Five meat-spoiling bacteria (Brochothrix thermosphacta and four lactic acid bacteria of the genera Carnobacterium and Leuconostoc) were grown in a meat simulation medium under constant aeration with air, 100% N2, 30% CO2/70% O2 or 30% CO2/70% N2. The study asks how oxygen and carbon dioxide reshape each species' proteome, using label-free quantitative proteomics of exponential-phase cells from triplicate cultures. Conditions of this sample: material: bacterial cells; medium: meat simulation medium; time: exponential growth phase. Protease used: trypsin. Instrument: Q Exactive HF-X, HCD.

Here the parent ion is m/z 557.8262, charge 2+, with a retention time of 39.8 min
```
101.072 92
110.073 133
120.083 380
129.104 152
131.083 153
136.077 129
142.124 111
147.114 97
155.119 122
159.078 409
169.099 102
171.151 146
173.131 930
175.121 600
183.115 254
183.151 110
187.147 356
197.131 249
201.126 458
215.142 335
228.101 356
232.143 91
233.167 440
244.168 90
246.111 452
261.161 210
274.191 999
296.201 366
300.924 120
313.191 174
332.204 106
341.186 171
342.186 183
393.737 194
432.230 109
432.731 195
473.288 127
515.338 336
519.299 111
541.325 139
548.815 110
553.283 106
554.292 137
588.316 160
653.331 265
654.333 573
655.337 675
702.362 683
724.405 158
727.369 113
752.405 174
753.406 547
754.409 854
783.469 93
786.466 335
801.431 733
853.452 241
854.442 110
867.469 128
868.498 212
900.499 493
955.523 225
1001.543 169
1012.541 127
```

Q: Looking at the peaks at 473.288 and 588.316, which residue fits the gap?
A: Observed difference: 115.028. Matching residue: aspartate (D). Residue mass: 115.027.

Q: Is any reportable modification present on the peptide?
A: No modification to report.

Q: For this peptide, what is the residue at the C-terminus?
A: Arginine (R).

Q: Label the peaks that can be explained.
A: 101.072 imm(Q); 175.121 y_1; 187.147 a_2; 197.131 b_2-H2O; 215.142 b_2; 232.143 y_2; 296.201 b_3-H2O; 313.191 internal VVN; 473.288 y_4; 548.815 precursor-H2O^2; 588.316 y_5; 702.362 y_6; 752.405 b_7-H2O; 801.431 y_7; 900.499 y_8; 1001.543 y_9

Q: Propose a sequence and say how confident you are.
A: {"LTVVNDQLGR": "90%"}

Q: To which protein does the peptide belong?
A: dTDP-4-dehydrorhamnose reductase (rfbD, A0AB35FXA7, Leuconostoc gelidum), residues 174 to 183 (not unique: other genes encoding it, 2).

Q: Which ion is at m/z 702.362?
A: The peak at m/z 702.362 comes from y_6, that is, the last 6 residues (NDQLGR), charge 1+.

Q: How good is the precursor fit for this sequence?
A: The calculated value is m/z 557.8144, and the resulting error is +21.2 ppm.

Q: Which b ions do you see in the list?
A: b2.